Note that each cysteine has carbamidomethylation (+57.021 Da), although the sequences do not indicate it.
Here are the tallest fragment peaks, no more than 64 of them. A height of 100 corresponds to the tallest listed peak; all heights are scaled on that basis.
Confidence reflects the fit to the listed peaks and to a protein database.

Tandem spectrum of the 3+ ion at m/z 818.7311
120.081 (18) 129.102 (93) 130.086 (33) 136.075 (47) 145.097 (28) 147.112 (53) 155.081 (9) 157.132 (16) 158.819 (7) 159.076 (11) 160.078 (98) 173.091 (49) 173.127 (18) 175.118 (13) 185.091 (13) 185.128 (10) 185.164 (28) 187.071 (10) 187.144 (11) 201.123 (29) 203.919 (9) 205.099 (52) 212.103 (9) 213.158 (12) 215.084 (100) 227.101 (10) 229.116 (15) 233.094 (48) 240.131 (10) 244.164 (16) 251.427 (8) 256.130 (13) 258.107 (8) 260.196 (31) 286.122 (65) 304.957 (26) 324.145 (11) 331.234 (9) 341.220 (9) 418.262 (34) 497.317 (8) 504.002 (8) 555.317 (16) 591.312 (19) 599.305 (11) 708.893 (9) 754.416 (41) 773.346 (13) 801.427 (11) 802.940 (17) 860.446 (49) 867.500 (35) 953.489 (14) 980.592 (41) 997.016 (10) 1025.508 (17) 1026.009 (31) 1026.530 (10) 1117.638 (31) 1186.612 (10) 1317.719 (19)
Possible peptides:
- MTATGSGEN[Deamidated]STVAEHLIAQHSAIK	98%
Calculated monoisotopic mass: 2453.1857 Da | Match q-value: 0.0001 | Observed mass: 2453.171 Da | Residues the ladder does not order: M1-T2, A3-T4, G7-E8, S10-T11, A13-E14, A18-Q19
Ion assignments: 147.112: y1, 260.196: y2, 331.234: y3, 418.262: y4, 555.317: y5, 754.416: y7, 867.500: y8, 980.592: y9, 1117.638: y10, 1317.719: y12, 708.893: y13 2+, 802.940: y15 2+, 860.446: y16 2+, 953.489: y18 2+, 997.016: y19 2+, 1025.508: y20 2+, 233.094: b2, 129.102: y1-H2O, 130.086: y1-NH3, 201.123: y4-NH3 2+, 215.084: b2-H2O, 286.122: b3-H2O, 205.099: a2, 145.097: internal TA-CO, 155.081: internal TA-H2O, 157.132: internal IA-CO, 159.076: internal TG, 173.091: internal TA, 185.128: internal IA, 187.071: internal GE, 1026.009: y20 2+ 13C

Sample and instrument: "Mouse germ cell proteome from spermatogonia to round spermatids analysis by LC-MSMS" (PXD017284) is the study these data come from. Sample source (organism): Mus musculus. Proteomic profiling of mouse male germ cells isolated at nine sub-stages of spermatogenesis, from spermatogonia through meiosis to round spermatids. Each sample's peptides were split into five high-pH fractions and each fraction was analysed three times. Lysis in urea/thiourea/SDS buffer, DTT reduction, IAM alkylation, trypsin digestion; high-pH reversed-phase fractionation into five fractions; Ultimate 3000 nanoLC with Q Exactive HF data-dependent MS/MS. The proteins underwent trypsin digestion. Spectra were recorded on Q Exactive HF using HCD fragmentation.